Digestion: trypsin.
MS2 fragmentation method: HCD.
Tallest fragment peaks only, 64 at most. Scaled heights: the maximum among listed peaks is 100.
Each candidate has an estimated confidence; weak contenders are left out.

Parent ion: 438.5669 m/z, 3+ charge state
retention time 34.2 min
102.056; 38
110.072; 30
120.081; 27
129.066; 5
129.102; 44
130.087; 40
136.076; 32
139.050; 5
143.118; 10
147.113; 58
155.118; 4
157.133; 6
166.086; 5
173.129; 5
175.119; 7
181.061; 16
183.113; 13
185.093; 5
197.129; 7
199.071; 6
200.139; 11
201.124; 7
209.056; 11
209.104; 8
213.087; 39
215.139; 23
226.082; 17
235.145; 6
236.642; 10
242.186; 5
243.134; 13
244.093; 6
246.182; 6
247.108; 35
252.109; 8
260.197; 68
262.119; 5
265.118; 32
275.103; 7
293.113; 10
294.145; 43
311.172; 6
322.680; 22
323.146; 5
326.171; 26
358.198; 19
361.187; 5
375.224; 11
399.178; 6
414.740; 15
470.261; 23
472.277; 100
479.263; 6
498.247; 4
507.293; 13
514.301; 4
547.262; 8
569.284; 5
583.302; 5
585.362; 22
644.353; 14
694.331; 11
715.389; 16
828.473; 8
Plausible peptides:
* ENIELAHNFVK, 0.99
Theoretical neutral mass: 1312.6776 Da
Precursor neutral mass: 1312.679 Da
Residues the ladder does not order: E1-N2
Fragment ions: 102.056 a1 | 110.072 immonium H | 120.081 immonium F | 129.102 y1-18 | 130.087 y1-17 | 147.113 y1 | 197.129 y3^2+ | 226.082 b2-18 | 244.093 b2 | 246.182 y2 | 322.680 y5^2+ | 323.146 int AHN | 358.198 y6^2+ | 361.187 int NFV | 399.178 int HNF | 414.740 y7^2+ | 470.261 y8-18^2+ | 479.263 y8^2+ | 498.247 int HNFV | 507.293 y4 | 644.353 y5 | 715.389 y6 | 828.473 y7